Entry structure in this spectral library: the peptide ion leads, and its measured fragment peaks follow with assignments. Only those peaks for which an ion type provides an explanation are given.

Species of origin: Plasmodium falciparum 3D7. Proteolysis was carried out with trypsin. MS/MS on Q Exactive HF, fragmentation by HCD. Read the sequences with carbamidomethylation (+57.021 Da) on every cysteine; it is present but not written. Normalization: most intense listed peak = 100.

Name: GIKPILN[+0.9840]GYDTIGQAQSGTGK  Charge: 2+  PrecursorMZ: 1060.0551
moz:147.113, y:11, ann:y1
moz:183.149, y:70, ann:internal PI-CO
moz:186.123, y:11, ann:y2-H2O
moz:204.134, y:24, ann:y2
moz:211.144, y:79, ann:internal PI
moz:226.154, y:8, ann:internal KP
moz:281.198, y:12, ann:b3-H2O
moz:305.182, y:15, ann:y3
moz:324.227, y:40, ann:internal PIL
moz:339.239, y:30, ann:internal IKP
moz:362.203, y:32, ann:y4
moz:396.262, y:19, ann:b4
moz:439.253, y:25, ann:internal PILN[+0.9840]
moz:449.235, y:64, ann:y5
moz:452.321, y:32, ann:internal IKPI
moz:509.345, y:14, ann:b5
moz:559.286, y:8, ann:y6-H2O
moz:560.267, y:22, ann:y6-NH3
moz:577.294, y:29, ann:y6
moz:622.428, y:23, ann:b6
moz:648.335, y:60, ann:y7
moz:737.463, y:7, ann:b7
moz:759.369, y:11, ann:y8-NH3
moz:776.389, y:16, ann:y8
moz:815.402, y:7, ann:y9-H2O
moz:816.387, y:11, ann:y9-NH3
moz:833.413, y:100, ann:y9
moz:901.958, y:10, ann:y18-H2O(2+)
moz:910.961, y:28, ann:y18(2+)
moz:946.492, y:26, ann:y10
moz:966.007, y:7, ann:y19-H2O(2+)
moz:966.506, y:11, ann:y19-H2O(2+) isotope
moz:975.015, y:26, ann:y19(2+)
moz:1047.546, y:40, ann:y11
moz:1162.572, y:29, ann:y12
moz:1173.604, y:10, ann:b11
moz:1325.632, y:16, ann:y13
moz:1382.654, y:67, ann:y14
moz:1479.664, y:14, ann:y15-H2O
moz:1480.665, y:22, ann:y15-NH3
moz:1497.688, y:94, ann:y15
moz:1610.773, y:48, ann:y16
moz:1802.906, y:12, ann:y18-H2O
moz:1803.896, y:16, ann:y18-NH3
moz:1820.915, y:68, ann:y18
Match confidence: 99%

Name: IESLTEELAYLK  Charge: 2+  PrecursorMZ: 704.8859
moz:102.056, y:12, ann:Imm-E
moz:129.102, y:11, ann:y1-H2O
moz:130.086, y:11, ann:y1-NH3
moz:136.076, y:13, ann:Imm-Y
moz:147.113, y:22, ann:y1
moz:173.128, y:20, ann:internal SL-CO
moz:199.071, y:12, ann:internal ES-H2O
moz:201.124, y:7, ann:internal SL
moz:215.139, y:100, ann:a2
moz:217.082, y:14, ann:internal ES
moz:231.098, y:11, ann:internal TE
moz:235.108, y:7, ann:internal AY
moz:243.134, y:65, ann:b2
moz:260.196, y:17, ann:y2
moz:312.155, y:33, ann:b3-H2O
moz:314.170, y:5, ann:internal ELA
moz:330.165, y:22, ann:b3
moz:348.192, y:8, ann:internal LAY
moz:354.165, y:7, ann:internal EEL-H2O
moz:360.139, y:17, ann:internal TEE
moz:372.176, y:6, ann:internal EEL
moz:423.259, y:26, ann:y3
moz:473.223, y:11, ann:internal LTEE
moz:494.297, y:23, ann:y4
moz:607.379, y:13, ann:y5
moz:655.331, y:10, ann:b6-H2O
moz:673.341, y:6, ann:b6
moz:736.424, y:11, ann:y6
moz:865.462, y:13, ann:y7
moz:966.510, y:25, ann:y8
moz:1079.596, y:6, ann:y9
moz:1166.632, y:18, ann:y10
Match confidence: 99%

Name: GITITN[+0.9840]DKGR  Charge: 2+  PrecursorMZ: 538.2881
moz:84.081, y:83, ann:Imm-K-NH3
moz:86.097, y:100, ann:Imm-L/I
moz:88.039, y:13, ann:Imm-D
moz:143.117, y:71, ann:a2
moz:171.112, y:41, ann:b2
moz:175.119, y:28, ann:y1
moz:254.148, y:37, ann:b3-H2O
moz:272.160, y:38, ann:b3
moz:346.169, y:12, ann:y6(2+)
moz:360.234, y:48, ann:y3
moz:444.233, y:9, ann:y8-H2O(2+)
moz:453.235, y:9, ann:y8(2+)
moz:475.264, y:35, ann:y4
moz:590.288, y:42, ann:y5
moz:691.335, y:90, ann:y6
moz:905.465, y:25, ann:y8
Match confidence: 99%